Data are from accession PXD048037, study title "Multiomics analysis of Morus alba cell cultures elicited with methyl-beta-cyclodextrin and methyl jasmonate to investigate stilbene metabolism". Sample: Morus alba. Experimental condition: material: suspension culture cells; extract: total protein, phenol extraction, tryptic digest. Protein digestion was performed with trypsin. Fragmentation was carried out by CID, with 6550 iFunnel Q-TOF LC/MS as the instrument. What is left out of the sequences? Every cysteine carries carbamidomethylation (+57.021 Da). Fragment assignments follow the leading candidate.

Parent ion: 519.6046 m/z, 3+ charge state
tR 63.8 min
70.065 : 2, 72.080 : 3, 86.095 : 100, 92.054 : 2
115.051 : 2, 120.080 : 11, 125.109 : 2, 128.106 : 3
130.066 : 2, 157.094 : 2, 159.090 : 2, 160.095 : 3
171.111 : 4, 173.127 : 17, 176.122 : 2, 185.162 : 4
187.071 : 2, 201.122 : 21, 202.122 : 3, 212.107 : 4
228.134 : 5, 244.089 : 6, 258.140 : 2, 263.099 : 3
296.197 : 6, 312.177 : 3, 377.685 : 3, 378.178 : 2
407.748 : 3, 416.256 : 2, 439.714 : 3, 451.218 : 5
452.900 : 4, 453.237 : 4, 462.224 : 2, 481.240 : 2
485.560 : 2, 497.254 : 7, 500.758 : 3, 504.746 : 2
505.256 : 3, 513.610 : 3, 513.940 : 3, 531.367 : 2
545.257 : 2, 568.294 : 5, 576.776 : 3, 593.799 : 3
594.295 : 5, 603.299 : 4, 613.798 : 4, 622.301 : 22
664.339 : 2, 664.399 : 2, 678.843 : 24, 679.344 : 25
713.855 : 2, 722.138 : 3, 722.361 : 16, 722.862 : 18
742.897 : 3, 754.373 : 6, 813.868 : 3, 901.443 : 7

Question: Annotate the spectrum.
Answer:
  312.18 y2
  497.25 y4
  568.29 y5
  754.37 y6
  377.69 y6^2
  901.44 y7
  451.22 y7^2
  500.76 y8^2
  593.80 y10^2
  622.30 y11^2
  678.84 y12^2
  452.90 y12^3
  722.36 y13^2
  201.12 b2
  212.11 y3-NH3^2
  613.80 y11-NH3^2
  713.86 y13-NH3^2
  296.20 b3-H2O
  173.13 a2
  115.05 int GG
  171.11 int LG
  187.07 int GE
  228.13 int LGG
  72.08 imm(V)
  86.10 imm(L/I)
  120.08 imm(F)
  159.09 imm(W)
  453.24 y12^3+i
  679.34 y12^2+i
  722.86 y13^2+i

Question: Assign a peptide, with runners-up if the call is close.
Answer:
1) LSLGGEVFWAGQHR | almost certain, 99%